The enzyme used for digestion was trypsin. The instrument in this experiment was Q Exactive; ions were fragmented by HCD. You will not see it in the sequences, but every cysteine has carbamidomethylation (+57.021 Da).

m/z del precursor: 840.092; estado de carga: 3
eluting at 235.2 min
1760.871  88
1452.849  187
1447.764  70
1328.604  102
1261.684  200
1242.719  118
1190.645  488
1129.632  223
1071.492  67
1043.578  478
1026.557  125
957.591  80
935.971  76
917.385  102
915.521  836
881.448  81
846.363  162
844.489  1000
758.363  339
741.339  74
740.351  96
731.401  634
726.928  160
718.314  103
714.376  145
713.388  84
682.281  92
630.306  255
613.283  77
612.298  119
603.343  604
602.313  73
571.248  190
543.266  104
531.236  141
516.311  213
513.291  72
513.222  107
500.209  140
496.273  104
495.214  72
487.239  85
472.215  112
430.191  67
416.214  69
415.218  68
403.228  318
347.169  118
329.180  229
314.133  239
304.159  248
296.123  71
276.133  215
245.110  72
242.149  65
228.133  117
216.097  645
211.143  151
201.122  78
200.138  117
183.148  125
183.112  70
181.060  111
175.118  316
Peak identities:
- 175.12: y1
- 183.11: internal-LS-H2O
- 200.14: internal-VQ-CO
- 201.12: internal-LS
- 216.10: b2
- 228.13: internal-VQ
- 242.15: internal-QL
- 276.13: internal-FQ
- 296.12: internal-PTD-H2O
- 304.16: y2
- 314.13: internal-PTD
- 329.18: b3
- 347.17: internal-AFQ
- 403.23: y3
- 415.22: internal-LSDV
- 416.21: b4
- 430.19: internal-SDVQ
- 500.21: internal-PTDW
- 513.22: b5-H2O
- 513.29: y9-H2O²⁺
- 516.31: y4
- 531.24: b5
- 571.25: internal-PTDWA
- 602.31: a6
- 603.34: y5
- 612.30: b6-H2O
- 613.28: b6-NH3
- 630.31: b6
- 713.39: y6-H2O
- 714.38: y6-NH3
- 718.31: internal-PTDWAF
- 731.40: y6
- 740.35: b7-H2O
- 741.34: b7-NH3
- 758.36: b7
- 844.49: y7
- 915.52: y8
- 935.97: y16-H2O²⁺
- 1026.56: y9-NH3
- 1043.58: y9
- 1071.49: b10
- 1190.65: y10
- 1261.68: y11
- 1328.60: b12
- 1447.76: y12
- 1760.87: y15
Peptide matches:
* SQLSDVQPTDWAFQALQSLVER: confident, 99%
Modified residues: none | Share of listed intensity explained: 82% | Backbone bonds with an ion: 18 of 21 | Observed mass: 2517.254 Da